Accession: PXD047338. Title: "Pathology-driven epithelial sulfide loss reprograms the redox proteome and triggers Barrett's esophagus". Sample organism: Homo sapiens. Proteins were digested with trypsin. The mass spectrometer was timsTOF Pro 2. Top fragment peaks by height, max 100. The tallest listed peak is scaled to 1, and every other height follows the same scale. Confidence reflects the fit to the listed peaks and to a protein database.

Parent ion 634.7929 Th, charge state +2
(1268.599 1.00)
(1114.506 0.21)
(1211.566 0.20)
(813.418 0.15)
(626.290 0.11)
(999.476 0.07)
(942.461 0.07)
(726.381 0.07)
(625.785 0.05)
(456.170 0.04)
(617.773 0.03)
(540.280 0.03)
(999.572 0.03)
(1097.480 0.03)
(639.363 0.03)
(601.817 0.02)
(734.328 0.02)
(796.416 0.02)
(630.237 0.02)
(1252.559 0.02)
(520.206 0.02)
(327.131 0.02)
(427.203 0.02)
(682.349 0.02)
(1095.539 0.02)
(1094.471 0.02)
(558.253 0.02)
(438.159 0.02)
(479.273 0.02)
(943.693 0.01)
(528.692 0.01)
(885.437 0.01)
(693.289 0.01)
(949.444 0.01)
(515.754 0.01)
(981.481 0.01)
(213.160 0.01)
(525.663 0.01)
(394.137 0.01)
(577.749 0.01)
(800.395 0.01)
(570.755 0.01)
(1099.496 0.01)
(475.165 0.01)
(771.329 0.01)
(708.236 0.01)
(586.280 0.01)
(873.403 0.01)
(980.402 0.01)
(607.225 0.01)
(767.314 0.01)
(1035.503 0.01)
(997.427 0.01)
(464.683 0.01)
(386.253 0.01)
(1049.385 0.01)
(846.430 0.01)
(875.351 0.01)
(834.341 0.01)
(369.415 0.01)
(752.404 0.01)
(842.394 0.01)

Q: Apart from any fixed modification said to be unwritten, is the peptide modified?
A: Yes - deamidation on N3.

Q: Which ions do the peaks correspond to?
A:
- int(VI), 213.160
- b4, 327.131
- y3, 427.203
- b5-18, 438.159
- b5, 456.170
- y4, 540.280
- parent-18^2, 625.785
- parent-17^2, 626.290
- b7, 630.237
- y5, 639.363
- y6, 726.381
- y7, 813.418
- b9, 842.394
- y8, 942.461
- y9-18, 981.481
- y9, 999.476
- b11, 1094.471
- y10-17, 1097.480
- y10, 1114.506
- y11, 1211.566

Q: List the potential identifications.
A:
1. GPN[Deamidated]GESSVIHDR, probability 0.99

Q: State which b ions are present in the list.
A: b4, b5, b7, b9 and b11.

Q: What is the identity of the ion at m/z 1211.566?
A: The ion y11 accounts for m/z 1211.566: the last 11 residues (PNGESSVIHDR), charge 1+.

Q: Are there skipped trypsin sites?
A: Count: 0.

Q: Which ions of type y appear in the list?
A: y3, y4, y5, y6, y7, y8, y9, y10 and y11.